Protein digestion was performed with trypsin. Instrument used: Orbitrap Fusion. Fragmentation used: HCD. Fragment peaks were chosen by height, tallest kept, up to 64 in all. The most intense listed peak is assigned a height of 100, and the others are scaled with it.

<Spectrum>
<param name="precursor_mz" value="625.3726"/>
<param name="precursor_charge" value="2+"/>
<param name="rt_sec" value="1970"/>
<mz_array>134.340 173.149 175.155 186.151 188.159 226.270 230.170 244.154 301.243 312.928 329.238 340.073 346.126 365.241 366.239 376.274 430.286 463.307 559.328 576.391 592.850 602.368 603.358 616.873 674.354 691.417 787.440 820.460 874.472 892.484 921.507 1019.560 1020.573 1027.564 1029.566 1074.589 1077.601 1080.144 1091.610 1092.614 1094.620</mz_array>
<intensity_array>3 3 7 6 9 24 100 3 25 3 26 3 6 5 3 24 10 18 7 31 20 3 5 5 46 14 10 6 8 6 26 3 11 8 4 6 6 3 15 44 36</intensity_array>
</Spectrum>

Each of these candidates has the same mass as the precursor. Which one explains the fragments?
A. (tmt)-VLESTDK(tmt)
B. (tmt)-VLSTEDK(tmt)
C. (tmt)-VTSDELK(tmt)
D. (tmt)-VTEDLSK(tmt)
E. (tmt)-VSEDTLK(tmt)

Select D ((tmt)-VTEDLSK(tmt)).

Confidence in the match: 0.99
Fragment matches: 230.170 -> intact tag, 301.243 -> a(1), 329.238 -> b(1), 346.126 -> internal-TED, 376.274 -> y(1), 430.286 -> b(2), 463.307 -> y(2), 559.328 -> b(3), 576.391 -> y(3), 674.354 -> b(4), 691.417 -> y(4), 787.440 -> b(5), 820.460 -> y(5), 874.472 -> b(6), 921.507 -> y(6)